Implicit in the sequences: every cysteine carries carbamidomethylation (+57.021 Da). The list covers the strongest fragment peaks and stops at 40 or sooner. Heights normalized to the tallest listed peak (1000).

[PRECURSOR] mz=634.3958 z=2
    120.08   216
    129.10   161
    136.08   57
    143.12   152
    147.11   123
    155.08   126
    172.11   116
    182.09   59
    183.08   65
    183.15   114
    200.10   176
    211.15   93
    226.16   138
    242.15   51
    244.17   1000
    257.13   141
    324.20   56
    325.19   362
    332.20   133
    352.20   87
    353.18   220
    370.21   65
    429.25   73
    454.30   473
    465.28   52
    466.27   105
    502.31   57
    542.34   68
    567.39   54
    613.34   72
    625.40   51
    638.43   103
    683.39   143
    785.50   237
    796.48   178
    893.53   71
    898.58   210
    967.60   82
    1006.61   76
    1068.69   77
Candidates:
- QAGILFAIPIPK (high)
PTMs: none | Formula: C62H102N14O14 | Calculated mass: 1266.7700 Da | Precursor mass error: +5.6 ppm | Matched intensity: 84% | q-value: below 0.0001 | Measured neutral mass: 1266.777 Da | Order taken from the database: Q1-A2, P9-I10
Fragment ions: 120.08: imm F; 129.10: y1-H2O; 147.11: y1; 172.11: a2; 182.09: b2-H2O; 183.08: b2-NH3; 183.15: internal IP-CO; 200.10: b2; 211.15: internal IP; 226.16: y2-H2O; 242.15: internal AGI; 244.17: y2; 257.13: b3; 332.20: internal LFA; 352.20: b4-H2O; 353.18: b4-NH3; 370.21: b4; 429.25: internal FAIP; 454.30: y4; 465.28: b5-H2O; 466.27: b5-NH3; 567.39: y5; 613.34: b6-NH3; 625.40: precursor-H2O^2; 638.43: y6; 683.39: b7-H2O; 785.50: y7; 796.48: b8-H2O; 893.53: b9-H2O; 898.58: y8; 1006.61: b10-H2O; 1068.69: y10

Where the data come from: Taxon: Arabidopsis thaliana. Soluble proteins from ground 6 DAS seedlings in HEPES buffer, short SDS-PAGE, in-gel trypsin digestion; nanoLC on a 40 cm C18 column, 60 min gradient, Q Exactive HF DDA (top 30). Sample conditions: strain: Col-0; genotype: wild type; material: seedlings (cotyledons); treatment: lincomycin; time: 6 days after sowing; extract: soluble protein fraction. The proteins had been digested by trypsin.